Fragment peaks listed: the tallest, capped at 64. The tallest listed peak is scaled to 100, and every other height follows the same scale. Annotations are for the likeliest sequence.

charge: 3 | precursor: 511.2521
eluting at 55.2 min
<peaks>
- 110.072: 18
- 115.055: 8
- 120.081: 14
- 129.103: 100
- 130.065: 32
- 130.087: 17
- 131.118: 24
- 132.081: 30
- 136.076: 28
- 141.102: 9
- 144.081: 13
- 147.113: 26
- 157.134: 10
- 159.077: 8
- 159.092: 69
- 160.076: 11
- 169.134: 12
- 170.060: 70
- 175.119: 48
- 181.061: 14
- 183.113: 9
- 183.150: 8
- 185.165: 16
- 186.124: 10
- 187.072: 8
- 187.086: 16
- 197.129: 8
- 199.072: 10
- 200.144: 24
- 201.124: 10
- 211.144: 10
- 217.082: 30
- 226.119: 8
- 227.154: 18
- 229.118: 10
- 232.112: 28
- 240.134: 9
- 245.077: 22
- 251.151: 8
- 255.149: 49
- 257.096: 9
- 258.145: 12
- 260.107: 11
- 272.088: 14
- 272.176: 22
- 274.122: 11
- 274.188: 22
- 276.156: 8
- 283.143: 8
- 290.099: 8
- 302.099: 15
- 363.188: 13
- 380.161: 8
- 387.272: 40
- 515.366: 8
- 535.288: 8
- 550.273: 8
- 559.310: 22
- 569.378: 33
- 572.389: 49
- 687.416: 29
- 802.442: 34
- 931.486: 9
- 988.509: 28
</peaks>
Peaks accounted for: y1 175.119, y2 274.188, y3 387.272, y4 515.366, y5 572.389, y6 687.416, y7 802.442, y8 931.486, y9 988.509, y10-H2O++ 550.273, a2 272.176, int DEG 302.099, Imm-W 159.092
Candidate sequences:
- WLDEGEDDGKIVR: 99%
Mods: none
Formula: C66H102N18O24
Cleavages seen: 9 of 12
Taxon: Mus musculus
Measured neutral mass: 1530.734 Da

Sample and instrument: The sample analysed here came from Mus musculus. AT2 cells isolated, proteins extracted by MPLEx, reduced, alkylated, trypsin digested, C18 desalted; nanoLC (70 cm C18) on Q Exactive HF-X, data-dependent HCD, label-free. The sample: strain: C57BL/6J; material: isolated lung alveolar type 2 cells; genotype: wild type (WT/CreERT). The protein sample was treated with trypsin for digestion. Dissociation method: HCD.